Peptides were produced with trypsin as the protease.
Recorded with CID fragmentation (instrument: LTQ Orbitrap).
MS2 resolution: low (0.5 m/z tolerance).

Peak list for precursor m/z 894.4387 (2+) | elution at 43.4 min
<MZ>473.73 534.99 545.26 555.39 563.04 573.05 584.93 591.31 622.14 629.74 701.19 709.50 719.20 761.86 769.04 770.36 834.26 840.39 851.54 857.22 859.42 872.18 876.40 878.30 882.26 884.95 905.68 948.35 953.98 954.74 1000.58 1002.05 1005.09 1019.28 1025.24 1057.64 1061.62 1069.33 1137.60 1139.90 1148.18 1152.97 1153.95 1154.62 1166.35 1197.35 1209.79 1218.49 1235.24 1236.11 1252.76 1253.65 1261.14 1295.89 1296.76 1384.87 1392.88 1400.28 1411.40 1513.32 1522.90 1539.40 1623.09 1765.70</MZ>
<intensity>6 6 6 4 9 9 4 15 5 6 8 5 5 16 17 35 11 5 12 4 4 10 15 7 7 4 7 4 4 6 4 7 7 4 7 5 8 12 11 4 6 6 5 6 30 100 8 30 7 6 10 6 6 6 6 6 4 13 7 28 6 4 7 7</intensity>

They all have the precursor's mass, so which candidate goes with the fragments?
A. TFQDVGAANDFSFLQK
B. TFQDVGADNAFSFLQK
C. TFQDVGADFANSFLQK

The peptide is TFQDVGADNAFSFLQK (B). Matching the b and y ions to the spectrum gives 16 for A, 20 for B and 16 for C.

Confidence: 0.99
Matched peaks:
* 1197.35 = y(11)
* 770.36 = y(14) 2+
* 1166.35 = b(11)
* 1513.32 = b(14)
* 769.04 = y(6)
* 591.31 = b(5)
* 1400.28 = b(13)
* 1069.33 = y(9)
* 834.26 = b(8)
* 573.05 = b(5)-H2O
* 563.04 = a(5)
* 701.19 = b(7)-H2O
* 1411.40 = y(13)
* 1235.24 = b(12)-H2O
* 1148.18 = b(11)-H2O
* 1236.11 = b(12)-H2O M+1
* 622.14 = y(5)
* 719.20 = b(7)
* 840.39 = y(7)
* 948.35 = b(9)
* 1539.40 = y(14)
* 1019.28 = b(10)